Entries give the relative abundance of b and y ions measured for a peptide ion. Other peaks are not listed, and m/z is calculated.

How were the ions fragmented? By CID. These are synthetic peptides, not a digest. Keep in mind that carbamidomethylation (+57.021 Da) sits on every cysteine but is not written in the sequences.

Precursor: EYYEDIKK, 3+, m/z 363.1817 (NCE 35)
{138.108, 5} [y2++]
{147.113, 38} [y1]
{194.650, 82} [y3++]
{252.163, 249} [y4++]
{275.208, 206} [y2]
{293.113, 26} [b2]
{316.684, 1000} [y5++]
{388.292, 20} [y3]
{398.216, 972} [y6++]
{456.177, 25} [b3]
{471.216, 19} [b7++]
{479.748, 26} [y7++]
{503.319, 8} [y4]
{585.219, 2} [b4]
{632.361, 1} [y5]
{700.246, 5} [b5]
{795.425, 1} [y6]
{813.330, 1} [b6]

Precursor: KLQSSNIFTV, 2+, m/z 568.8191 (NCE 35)
{219.134, 293} [y2]
{242.186, 20} [b2]
{366.202, 229} [y3]
{370.245, 112} [b3]
{386.222, 1} [b7++]
{457.277, 28} [b4]
{459.756, 62} [b8++]
{479.286, 32} [y4]
{510.280, 1000} [b9++]
{544.309, 49} [b5]
{593.329, 30} [y5]
{658.352, 39} [b6]
{680.361, 17} [y6]
{767.393, 100} [y7]
{771.436, 434} [b7]
{895.452, 14} [y8]
{918.504, 670} [b8]
{1008.536, 1} [y9]
{1019.552, 108} [b9]

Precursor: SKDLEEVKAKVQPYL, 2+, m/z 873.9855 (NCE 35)
{295.165, 83} [y2]
{331.161, 30} [b3]
{392.218, 428} [y3]
{401.203, 2} [b7++]
{444.245, 48} [b4]
{465.251, 8} [b8++]
{520.277, 81} [y4]
{523.324, 5} [y9++]
{564.817, 7} [b10++]
{573.288, 85} [b5]
{614.351, 18} [b11++]
{619.345, 26} [y5]
{652.366, 36} [y11++]
{678.380, 144} [b12++]
{702.330, 99} [b6]
{708.909, 163} [y12++]
{726.906, 124} [b13++]
{747.440, 210} [y6]
{766.422, 272} [y13++]
{801.399, 354} [b7]
{808.438, 672} [b14++]
{818.477, 364} [y7]
{830.469, 39} [y14++]
{929.494, 174} [b8]
{946.572, 391} [y8]
{1000.531, 173} [b9]
{1045.641, 194} [y9]
{1128.626, 158} [b10]
{1174.683, 162} [y10]
{1227.694, 259} [b11]
{1303.726, 88} [y11]
{1355.753, 1000} [b12]
{1416.810, 48} [y12]
{1452.806, 1} [b13]
{1531.837, 23} [y13]

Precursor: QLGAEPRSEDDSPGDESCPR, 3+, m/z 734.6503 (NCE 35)
{242.150, 29} [b2]
{260.121, 1} [y4++]
{272.172, 53} [y2]
{299.171, 1} [b3]
{324.642, 7} [y5++]
{370.208, 15} [b4]
{376.706, 1} [b7++]
{382.156, 2} [y6++]
{432.202, 77} [y3]
{459.193, 1000} [y8++]
{484.743, 16} [b9++]
{499.251, 23} [b5]
{502.709, 127} [y9++]
{519.234, 158} [y4]
{542.257, 22} [b10++]
{560.222, 9} [y10++]
{599.770, 33} [b11++]
{617.736, 7} [y11++]
{643.286, 51} [b12++]
{648.277, 239} [y5]
{682.257, 22} [y12++]
{691.813, 26} [b13++]
{720.323, 17} [b14++]
{725.773, 11} [y13++]
{752.405, 5} [b7]
{763.304, 64} [y6]
{777.837, 33} [b15++]
{803.824, 7} [y14++]
{820.325, 173} [y7]
{839.437, 3} [b8]
{842.358, 32} [b16++]
{852.350, 905} [y15++]
{885.874, 8} [b17++]
{916.871, 104} [y16++]
{917.378, 460} [y8]
{952.390, 58} [y17++]
{965.890, 8} [b18++]
{968.480, 4} [b9]
{980.901, 838} [y18++]
{1004.410, 253} [y9]
{1037.443, 21} [y19++]
{1083.506, 1} [b10]
{1119.437, 92} [y10]
{1198.533, 5} [b11]
{1234.464, 10} [y11]
{1285.566, 38} [b12]
{1363.507, 1} [y12]
{1450.539, 1} [y13]
{1554.667, 1} [b15]